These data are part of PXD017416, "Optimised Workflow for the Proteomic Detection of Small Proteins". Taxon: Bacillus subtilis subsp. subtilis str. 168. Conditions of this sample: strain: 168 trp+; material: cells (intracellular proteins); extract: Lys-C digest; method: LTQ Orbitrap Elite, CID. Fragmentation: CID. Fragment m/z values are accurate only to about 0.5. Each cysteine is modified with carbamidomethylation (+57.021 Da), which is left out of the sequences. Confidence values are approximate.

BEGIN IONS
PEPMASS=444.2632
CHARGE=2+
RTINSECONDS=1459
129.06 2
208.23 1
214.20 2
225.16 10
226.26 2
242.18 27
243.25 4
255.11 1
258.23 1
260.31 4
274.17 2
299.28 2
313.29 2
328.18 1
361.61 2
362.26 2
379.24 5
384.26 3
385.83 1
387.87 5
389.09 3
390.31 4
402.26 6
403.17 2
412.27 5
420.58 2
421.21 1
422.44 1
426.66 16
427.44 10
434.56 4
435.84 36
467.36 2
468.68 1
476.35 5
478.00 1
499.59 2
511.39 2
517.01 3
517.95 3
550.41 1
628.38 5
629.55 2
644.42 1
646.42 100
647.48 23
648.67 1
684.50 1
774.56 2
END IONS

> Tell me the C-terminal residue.
It is lysine (K).

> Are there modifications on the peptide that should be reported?
No.

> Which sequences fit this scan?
{"LQGLSELK": "99%"}

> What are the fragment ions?
225.16 [b2-NH3+] | 242.18 [b2+] | 260.31 [y2+] | 299.28 [b3+] | 384.26 [a4+] | 387.87 [y7++] | 412.27 [b4+] | 476.35 [y4+] | 646.42 [y6+] | 647.48 [y6+ iso1] | 774.56 [y7+]

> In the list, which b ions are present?
b2, b3 and b4.

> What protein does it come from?
Small ribosomal subunit protein uS5 (rpsE, P21467), residues 141 to 148.

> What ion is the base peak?
m/z: 646.42 | Ion: y6+ | Description: the last 6 residues (GLSELK), charge 1+